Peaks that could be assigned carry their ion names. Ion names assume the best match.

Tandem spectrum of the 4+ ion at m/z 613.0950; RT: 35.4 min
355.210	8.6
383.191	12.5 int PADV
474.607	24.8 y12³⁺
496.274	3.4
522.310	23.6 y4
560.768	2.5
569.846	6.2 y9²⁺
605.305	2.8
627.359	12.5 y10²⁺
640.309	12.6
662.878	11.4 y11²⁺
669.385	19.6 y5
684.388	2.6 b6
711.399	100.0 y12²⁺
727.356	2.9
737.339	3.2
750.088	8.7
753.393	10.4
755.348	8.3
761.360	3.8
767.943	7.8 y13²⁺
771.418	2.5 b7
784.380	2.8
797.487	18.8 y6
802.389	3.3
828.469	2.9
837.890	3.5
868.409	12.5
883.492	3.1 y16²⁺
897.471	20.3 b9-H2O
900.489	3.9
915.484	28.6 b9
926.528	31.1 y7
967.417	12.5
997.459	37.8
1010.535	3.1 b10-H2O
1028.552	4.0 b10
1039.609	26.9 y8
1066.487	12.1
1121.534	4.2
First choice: IKLEAESGSLPADVIEKFPHIR (prob. 99%)
Mods: none
Molecular formula: C111H181N29O33
Mass error: +5.4 ppm
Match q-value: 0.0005
Order taken from the database: I1-E6, G8-S9, P19-R22

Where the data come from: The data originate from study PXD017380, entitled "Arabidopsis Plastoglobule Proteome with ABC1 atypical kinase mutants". The sample derives from Arabidopsis thaliana. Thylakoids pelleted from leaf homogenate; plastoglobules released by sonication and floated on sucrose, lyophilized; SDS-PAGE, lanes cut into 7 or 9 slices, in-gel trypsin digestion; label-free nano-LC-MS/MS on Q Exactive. The sample: strain: Col-0; time: 2.5 weeks growth; medium: soil, 16 hour photoperiod. Proteins were subjected to digestion with trypsin. The spectra were recorded on Q Exactive.